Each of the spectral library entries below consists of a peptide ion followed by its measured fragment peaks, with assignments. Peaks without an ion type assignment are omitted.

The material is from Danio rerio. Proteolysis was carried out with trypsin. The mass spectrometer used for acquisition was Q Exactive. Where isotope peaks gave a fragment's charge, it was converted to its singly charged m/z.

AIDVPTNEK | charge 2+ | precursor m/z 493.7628
<peaks>
102.055 | 16 immonium E;
129.102 | 43 y1-H2O;
130.086 | 20 y1-NH3;
147.113 | 35 y1;
157.133 | 100 a2;
169.133 | 8 VP-CO internal;
185.128 | 33 b2;
197.128 | 13 VP internal;
199.107 | 4 PT internal;
201.123 | 4 ID-CO internal;
216.098 | 12 TN internal;
226.082 | 8 NE-H2O internal;
229.118 | 6 ID internal;
244.093 | 17 NE internal;
276.155 | 5 y2;
300.155 | 39 b3;
313.152 | 5 PTN internal;
373.171 | 5 y3-NH3;
390.199 | 10 y3;
442.192 | 11 PTNE internal;
491.247 | 5 y4;
570.285 | 4 y5-H2O;
571.276 | 6 y5-NH3;
588.298 | 76 y5;
687.366 | 12 y6;
802.393 | 35 y7
</peaks>
How sure: firm, 99%

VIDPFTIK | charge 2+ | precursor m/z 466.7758
<peaks>
120.081 | 40 immonium F;
129.102 | 8 y1-H2O;
130.086 | 5 y1-NH3;
147.113 | 10 y1;
185.092 | 2 DP-CO internal;
185.165 | 100 a2;
187.144 | 6 TI-CO internal;
201.123 | 8 ID-CO internal;
213.087 | 3 DP internal;
213.160 | 15 b2;
215.137 | 2 TI internal;
217.134 | 5 PF-CO internal;
229.118 | 5 ID internal;
245.129 | 6 PF internal;
260.197 | 6 y2;
294.181 | 3 y5-H2O(2+);
303.186 | 4 y5(2+);
343.236 | 1 y3-H2O;
346.176 | 15 PFT internal;
360.154 | 5 DPF internal;
361.244 | 15 y3;
459.260 | 3 PFTI internal;
461.201 | 10 DPFT internal;
508.312 | 8 y4;
587.354 | 4 y5-H2O;
605.364 | 84 y5;
702.375 | 4 y6-H2O;
720.393 | 32 y6;
833.477 | 10 y7
</peaks>
How sure: firm, 99%

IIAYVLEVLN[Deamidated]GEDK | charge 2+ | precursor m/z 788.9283
<peaks>
102.055 | 7 immonium E;
129.102 | 11 y1-H2O;
130.086 | 6 y1-NH3;
136.075 | 49 immonium Y;
147.113 | 15 y1;
157.133 | 20 IA-CO internal;
185.128 | 11 IA internal;
199.180 | 100 a2;
201.123 | 10 EV-CO internal;
207.113 | 14 AY-CO internal;
213.159 | 6 VL internal;
215.139 | 6 LE-CO internal;
227.175 | 69 b2;
229.118 | 7 EV internal;
235.107 | 24 AY internal;
243.133 | 10 LE internal;
262.139 | 17 y2;
298.212 | 50 b3;
334.176 | 16 AYV internal;
342.202 | 6 VLE internal;
348.190 | 8 IAY internal;
447.261 | 12 IAYV internal;
448.203 | 30 y4;
461.274 | 7 b4;
563.229 | 21 y5;
676.309 | 19 y6;
775.383 | 23 y7;
904.420 | 28 y8;
1116.575 | 31 y10;
1279.633 | 19 y11;
1350.680 | 57 y12
</peaks>
How sure: firm, 99%